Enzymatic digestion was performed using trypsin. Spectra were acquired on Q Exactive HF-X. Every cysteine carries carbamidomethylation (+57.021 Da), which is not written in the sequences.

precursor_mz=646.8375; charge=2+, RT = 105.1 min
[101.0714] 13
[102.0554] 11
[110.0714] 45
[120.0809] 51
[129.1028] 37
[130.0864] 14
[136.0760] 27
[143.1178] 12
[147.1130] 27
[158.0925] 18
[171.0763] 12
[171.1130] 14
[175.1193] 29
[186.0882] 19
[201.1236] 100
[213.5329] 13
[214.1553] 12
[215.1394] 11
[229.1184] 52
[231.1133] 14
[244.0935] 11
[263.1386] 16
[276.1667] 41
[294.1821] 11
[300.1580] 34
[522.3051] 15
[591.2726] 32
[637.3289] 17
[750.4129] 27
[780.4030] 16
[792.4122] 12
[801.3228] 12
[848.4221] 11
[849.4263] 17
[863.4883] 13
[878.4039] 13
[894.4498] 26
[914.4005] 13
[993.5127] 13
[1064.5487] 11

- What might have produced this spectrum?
  DIAVNGPQGFFK (prob. 0.99)

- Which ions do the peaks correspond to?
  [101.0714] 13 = immonium Q
[102.0554] 11 = ?
[110.0714] 45 = ?
[120.0809] 51 = immonium F
[129.1028] 37 = y1-H2O+
[130.0864] 14 = y1-NH3+
[136.0760] 27 = ?
[143.1178] 12 = ?
[147.1130] 27 = y1+
[158.0925] 18 = ?
[171.0763] 12 = ?
[171.1130] 14 = ?
[175.1193] 29 = ?
[186.0882] 19 = ?
[201.1236] 100 = a2+
[213.5329] 13 = ?
[214.1553] 12 = ?
[215.1394] 11 = ?
[229.1184] 52 = b2+
[231.1133] 14 = ?
[244.0935] 11 = ?
[263.1386] 16 = ?
[276.1667] 41 = ?
[294.1821] 11 = y2+
[300.1580] 34 = b3+
[522.3051] 15 = ?
[591.2726] 32 = ?
[637.3289] 17 = ?
[750.4129] 27 = ?
[780.4030] 16 = y7+
[792.4122] 12 = ?
[801.3228] 12 = ?
[848.4221] 11 = ?
[849.4263] 17 = ?
[863.4883] 13 = ?
[878.4039] 13 = ?
[894.4498] 26 = y8+
[914.4005] 13 = ?
[993.5127] 13 = y9+
[1064.5487] 11 = y10+